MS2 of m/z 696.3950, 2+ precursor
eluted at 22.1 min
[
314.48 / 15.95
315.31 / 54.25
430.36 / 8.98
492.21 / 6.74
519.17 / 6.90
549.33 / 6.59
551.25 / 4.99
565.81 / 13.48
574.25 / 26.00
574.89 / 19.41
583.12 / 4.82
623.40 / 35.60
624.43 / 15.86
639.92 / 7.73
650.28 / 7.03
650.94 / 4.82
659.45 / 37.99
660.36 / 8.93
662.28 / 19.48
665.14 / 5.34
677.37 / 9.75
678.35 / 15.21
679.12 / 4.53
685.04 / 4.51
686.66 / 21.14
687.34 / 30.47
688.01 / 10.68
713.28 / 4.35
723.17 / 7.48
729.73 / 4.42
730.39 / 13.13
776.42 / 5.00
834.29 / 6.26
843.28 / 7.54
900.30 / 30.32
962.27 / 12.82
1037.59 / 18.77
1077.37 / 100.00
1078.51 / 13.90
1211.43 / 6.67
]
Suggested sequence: LLQHGINADDK[Label:13C(6)]R[Label:13C(6)] - 0.99
Chemical formula: C46[13C]12H98N20O19 | Calculated mass: 1390.7720 Da | Precursor mass error: +2.5 ppm | Share of listed intensity explained: 60% | Bond coverage: 10 of 11 | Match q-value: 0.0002 | Observed mass: 1390.775 Da | Order not fixed by the main ion series: A8-D9
Peak assignments: 1077.37 = b10, 315.31 = y2, 687.34 = prec-H2O^2+, 900.30 = y8, 574.25 = y10-H2O^2+, 662.28 = b6, 1037.59 = y9, 1078.51 = b10 iso1, 730.39 = y6, 962.27 = b9, 430.36 = y3, 639.92 = y11^2+, 843.28 = y7, 519.17 = y9^2+, 492.21 = b4, 1211.43 = b11, 549.33 = b5, 776.42 = b7, 583.12 = y10^2+, 713.28 = y6-NH3

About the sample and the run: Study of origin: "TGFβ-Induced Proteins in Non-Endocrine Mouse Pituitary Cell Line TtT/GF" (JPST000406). Organism(s): Mus musculus. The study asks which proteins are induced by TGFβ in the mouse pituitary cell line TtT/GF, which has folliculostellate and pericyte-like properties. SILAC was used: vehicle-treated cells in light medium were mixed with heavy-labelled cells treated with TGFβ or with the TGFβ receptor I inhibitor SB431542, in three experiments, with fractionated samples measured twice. Experimental condition: strain: TtT/GF; material: cultured cells; silac mix: vehicle (light) and SB431542 TGFβ receptor I inhibitor (heavy); fraction: fraction 15. Digestion: trypsin. Instrument of acquisition: LTQ Orbitrap. Fragment m/z values are accurate only to about 0.5.